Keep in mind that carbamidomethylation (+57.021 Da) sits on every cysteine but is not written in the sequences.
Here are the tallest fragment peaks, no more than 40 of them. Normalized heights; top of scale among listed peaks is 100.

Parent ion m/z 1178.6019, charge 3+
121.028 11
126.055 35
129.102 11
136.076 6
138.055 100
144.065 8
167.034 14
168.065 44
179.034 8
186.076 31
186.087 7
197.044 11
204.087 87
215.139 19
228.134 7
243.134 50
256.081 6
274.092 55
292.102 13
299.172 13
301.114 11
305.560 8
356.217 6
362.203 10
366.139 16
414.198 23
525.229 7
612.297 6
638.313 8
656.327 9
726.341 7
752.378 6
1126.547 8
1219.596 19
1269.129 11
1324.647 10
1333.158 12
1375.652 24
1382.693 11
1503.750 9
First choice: LEIGQDLVQVSVAQYADTVKPEFYLNSYTNK selected as M+1, probable
Molecular formula: C160H246N38O52
Calculated mass: 3531.7773 Da
Matched intensity: 38%
Species: Mus musculus
Observed mass: 3532.784 Da (M+1 peak)
Ions assigned: 129.102 y1-H2O, 136.076 imm(Y), 215.139 a2, 243.134 b2, 299.172 internal-IGQ, 301.114 internal-GQD, 356.217 b3, 362.203 y3, 414.198 internal-IGQD, 612.297 y5, 638.313 b6-H2O, 656.327 b6, 726.341 y6, 752.378 y12²⁺, 1126.547 y19²⁺, 1219.596 y21²⁺, 1269.129 y22²⁺, 1324.647 y23-NH3²⁺, 1333.158 y23²⁺, 1375.652 y11, 1382.693 y24²⁺, 1503.750 y12

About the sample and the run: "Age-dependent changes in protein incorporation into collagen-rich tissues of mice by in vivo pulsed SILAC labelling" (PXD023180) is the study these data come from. The sample was taken from Mus musculus. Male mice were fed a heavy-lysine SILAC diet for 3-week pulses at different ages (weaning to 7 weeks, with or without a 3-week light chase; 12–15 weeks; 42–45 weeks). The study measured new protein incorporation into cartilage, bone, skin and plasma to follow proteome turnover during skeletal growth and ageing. The sample: treatment: pulsed SILAC heavy lysine diet. Digestion enzyme: trypsin. Fragment ions were generated by HCD.